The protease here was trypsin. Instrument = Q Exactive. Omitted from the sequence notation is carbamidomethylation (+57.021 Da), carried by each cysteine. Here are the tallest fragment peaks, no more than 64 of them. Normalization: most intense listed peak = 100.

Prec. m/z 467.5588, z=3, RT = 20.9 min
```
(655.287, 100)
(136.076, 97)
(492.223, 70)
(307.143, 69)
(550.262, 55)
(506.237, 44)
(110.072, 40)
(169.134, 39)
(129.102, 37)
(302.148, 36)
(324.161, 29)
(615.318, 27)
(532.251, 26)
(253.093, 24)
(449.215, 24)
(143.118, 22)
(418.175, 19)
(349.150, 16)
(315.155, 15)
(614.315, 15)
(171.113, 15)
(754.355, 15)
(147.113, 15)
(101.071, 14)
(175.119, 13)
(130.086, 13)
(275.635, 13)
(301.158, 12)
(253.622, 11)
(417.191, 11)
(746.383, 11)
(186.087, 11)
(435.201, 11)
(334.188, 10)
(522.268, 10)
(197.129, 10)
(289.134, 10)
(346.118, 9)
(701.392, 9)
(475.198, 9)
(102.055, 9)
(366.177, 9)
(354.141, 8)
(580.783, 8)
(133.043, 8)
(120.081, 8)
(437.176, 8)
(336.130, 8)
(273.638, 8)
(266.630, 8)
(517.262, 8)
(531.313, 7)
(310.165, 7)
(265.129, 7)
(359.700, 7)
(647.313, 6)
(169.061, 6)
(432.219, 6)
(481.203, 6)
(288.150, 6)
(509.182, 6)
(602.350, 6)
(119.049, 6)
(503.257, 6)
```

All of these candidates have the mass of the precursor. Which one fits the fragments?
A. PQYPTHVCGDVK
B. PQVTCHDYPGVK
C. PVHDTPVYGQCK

(C)
b and y ions matched in the spectrum: 2 for A, 1 for B and 14 for C.

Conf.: 0.99
Fragment assignments: 101.071 (imm. Q) | 110.072 (imm. H) | 129.102 (y1-H2O) | 130.086 (y1-NH3) | 133.043 (imm. C(cam)) | 136.076 (imm. Y) | 147.113 (y1) | 169.134 (a2) | 186.087 (internal GQ) | 197.129 (b2) | 253.093 (internal HD) | 266.630 (b5-H2O++) | 275.635 (b5++) | 289.134 (y2-H2O) | 307.143 (y2) | 315.155 (b6-H2O++) | 324.161 (b6++) | 334.188 (b3) | 336.130 (internal HDT-H2O) | 346.118 (internal GQC) | 349.150 (internal YGQ) | 354.141 (internal HDT) | 417.191 (y3-H2O) | 418.175 (y3-NH3) | 435.201 (y3) | 449.215 (b4) | 475.198 (y4-NH3) | 492.223 (y4) | 509.182 (internal YGQC) | 522.268 (a5) | 532.251 (b5-H2O) | 550.262 (b5) | 647.313 (b6) | 655.287 (y5) | 746.383 (b7) | 754.355 (y6)